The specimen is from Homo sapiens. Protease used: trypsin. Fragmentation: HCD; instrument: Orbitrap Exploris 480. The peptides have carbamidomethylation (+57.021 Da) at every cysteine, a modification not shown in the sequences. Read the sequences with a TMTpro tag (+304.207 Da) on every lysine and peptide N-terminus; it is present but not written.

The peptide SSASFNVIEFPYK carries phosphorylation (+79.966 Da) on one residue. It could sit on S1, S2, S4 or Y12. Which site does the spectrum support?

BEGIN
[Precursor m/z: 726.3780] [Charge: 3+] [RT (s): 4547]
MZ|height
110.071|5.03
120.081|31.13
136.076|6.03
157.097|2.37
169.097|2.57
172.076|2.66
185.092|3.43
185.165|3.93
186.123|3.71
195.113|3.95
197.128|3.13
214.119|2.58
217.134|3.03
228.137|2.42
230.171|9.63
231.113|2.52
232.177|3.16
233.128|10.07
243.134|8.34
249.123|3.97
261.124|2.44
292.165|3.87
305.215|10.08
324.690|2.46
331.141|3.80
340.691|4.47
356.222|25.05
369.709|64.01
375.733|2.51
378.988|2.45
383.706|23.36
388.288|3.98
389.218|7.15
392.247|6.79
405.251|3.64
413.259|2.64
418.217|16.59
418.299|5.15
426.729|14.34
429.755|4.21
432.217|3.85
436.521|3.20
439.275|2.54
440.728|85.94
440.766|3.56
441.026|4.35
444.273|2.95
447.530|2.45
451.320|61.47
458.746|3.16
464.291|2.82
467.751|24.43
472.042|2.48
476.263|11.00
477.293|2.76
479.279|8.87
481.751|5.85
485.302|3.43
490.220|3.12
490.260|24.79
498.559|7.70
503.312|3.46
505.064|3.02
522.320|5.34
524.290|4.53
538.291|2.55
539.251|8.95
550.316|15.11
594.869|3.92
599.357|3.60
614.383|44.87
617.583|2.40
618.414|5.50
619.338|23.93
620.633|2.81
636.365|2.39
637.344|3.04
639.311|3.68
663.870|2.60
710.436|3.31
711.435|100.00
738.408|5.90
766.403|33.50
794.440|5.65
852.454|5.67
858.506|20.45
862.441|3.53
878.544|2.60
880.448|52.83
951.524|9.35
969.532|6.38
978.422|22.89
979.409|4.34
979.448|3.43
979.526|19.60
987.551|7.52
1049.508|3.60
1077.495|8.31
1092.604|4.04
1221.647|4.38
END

S4 bears the modification, and the peptide is SSAS(+79.97)FNVIEFPYK. On the basis of b2 at 479.279 and b3 at 550.316, the site that fits is S4, not S2. S4 fits b1 at 392.247, b2 at 479.279 and b3 at 550.316; the alternative, S1, fails to. y3++ at 356.222, y2 at 614.383 and y3 at 711.435 can be explained by S4 but not by Y12.

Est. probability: 0.99
Ion assignments: imm(F) 120.081 | imm(Y) 136.076 | internal NV-CO 186.123 | internal NV 214.119 | internal PY-CO 233.128 | internal IE 243.134 | internal PY 261.124 | whole tag 305.215 | y3++ 356.222 | b1 392.247 | y4++ 429.755 | y1 451.320 | b2 479.279 | a3 522.320 | b3 550.316 | y2 614.383 | b4-H3PO4 619.338 | y3 711.435 | b5-H3PO4 766.403 | y4 858.506 | b6-H3PO4 880.448 | y5-H2O 969.532 | b6 978.422 | y5 987.551 | b7 1077.495 | b8-H3PO4 1092.604 | b9-H3PO4 1221.647